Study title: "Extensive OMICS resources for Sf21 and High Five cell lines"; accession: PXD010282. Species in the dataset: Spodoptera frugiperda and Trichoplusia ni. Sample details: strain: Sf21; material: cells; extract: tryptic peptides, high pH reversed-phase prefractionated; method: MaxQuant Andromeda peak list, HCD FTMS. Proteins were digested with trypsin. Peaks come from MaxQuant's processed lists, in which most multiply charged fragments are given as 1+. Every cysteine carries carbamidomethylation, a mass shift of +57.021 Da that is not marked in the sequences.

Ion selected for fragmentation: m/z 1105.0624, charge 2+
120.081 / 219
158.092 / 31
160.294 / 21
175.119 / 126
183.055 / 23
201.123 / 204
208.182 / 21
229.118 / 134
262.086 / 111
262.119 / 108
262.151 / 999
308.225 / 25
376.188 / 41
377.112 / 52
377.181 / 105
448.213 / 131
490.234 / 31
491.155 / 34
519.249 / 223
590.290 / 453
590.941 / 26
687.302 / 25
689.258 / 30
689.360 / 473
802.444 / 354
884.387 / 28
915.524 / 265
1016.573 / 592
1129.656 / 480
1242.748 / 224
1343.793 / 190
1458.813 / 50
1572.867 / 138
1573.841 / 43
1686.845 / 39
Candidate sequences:
* DIFNM(+15.99)NDTLLTLIVAAADSR, 0.99
Modified residues: oxidation on M5; Error: +0.3 ppm; Explained intensity: 95%; Cleavages seen: 18 of 19; Neutral mass: 2208.110 Da; Stretches of unproven order: D1-I2
Assignments:
  120.081 imm(F)
  158.092 y1-NH3
  175.119 y1
  201.123 a2
  229.118 b2
  262.086 internal NM(+15.99)
  262.119 internal FN
  262.151 y2
  376.188 b3
  377.112 internal M(+15.99)ND
  377.181 y3
  448.213 y4
  490.234 b4
  491.155 internal NM(+15.99)ND
  519.249 y5
  590.290 y6
  689.360 y7
  802.444 y8
  915.524 y9
  1016.573 y10
  1129.656 y11
  1242.748 y12
  1343.793 y13
  1458.813 y14
  1572.867 y15